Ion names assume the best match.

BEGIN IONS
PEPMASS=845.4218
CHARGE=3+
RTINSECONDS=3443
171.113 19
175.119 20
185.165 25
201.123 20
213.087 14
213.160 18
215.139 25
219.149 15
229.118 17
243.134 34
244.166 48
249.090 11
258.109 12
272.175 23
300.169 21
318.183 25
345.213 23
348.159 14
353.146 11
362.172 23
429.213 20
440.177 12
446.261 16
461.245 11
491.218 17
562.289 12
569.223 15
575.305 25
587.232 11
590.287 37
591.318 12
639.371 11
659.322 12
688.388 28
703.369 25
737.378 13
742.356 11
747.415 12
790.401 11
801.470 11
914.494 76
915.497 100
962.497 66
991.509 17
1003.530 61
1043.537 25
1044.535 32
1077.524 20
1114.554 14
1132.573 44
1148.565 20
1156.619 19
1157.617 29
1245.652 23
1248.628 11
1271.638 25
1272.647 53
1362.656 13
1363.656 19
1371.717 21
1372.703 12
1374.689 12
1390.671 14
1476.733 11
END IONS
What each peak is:
- y2, 244.17
- y9, 1003.53
- y10, 1132.57
- y11, 1245.65
- y12, 1374.69
- b2, 243.13
- b4, 491.22
- b5, 590.29
- b6, 703.37
- b7, 790.40
- y10-18, 1114.55
- b6-64, 639.37
- a2, 215.14
- a5, 562.29
- int TM(ox)V, 348.16
- int TM(ox)VI, 461.25
Best match: LETM(ox)VISPDGTELESEIIETSPK - fairly confident
Formula: C108H180N24O43S; Theoretical neutral mass: 2533.2357 Da; Precursor mass error: +3.1 ppm; Bonds covered: 10 of 22; Peptide ends: one end was not made by the enzyme

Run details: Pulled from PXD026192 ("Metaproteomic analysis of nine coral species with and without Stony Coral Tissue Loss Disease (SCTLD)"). Sample details: organism: Pseudodiploria clivosa; material: coral nubbin (tissue with skeleton). The proteins were cleaved with trypsin. Note that the instrument was Orbitrap Fusion Lumos.